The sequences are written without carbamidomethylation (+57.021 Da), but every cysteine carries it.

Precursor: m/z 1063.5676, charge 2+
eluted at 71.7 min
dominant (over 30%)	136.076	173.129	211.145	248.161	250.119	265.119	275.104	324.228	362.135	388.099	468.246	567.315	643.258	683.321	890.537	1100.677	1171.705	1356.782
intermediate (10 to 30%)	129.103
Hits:
  EYSINYGQAPLPLLVGYTK, 90%
Theoretical neutral mass: 2125.1096 Da | Mass error: +5.2 ppm | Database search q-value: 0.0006 | Protein's organism: Equus caballus | Order taken from the database: E1-Y6, G7-Q8, P10-L11, P12-L14, G16-Y17, T18-K19
Peak identities:
y4	468.246
y8	890.537
b3-H2O	362.135
y10	1100.677
Imm-Y	136.076
y5	567.315
int LPL	324.228
a2	265.119
y13	1356.782
int PL	211.145
b2-H2O	275.104
y2	248.161
y11	1171.705
y1-H2O	129.103

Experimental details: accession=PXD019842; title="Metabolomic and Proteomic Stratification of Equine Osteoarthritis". organism=Equus caballus. enzyme=trypsin. Acquired on Q Exactive.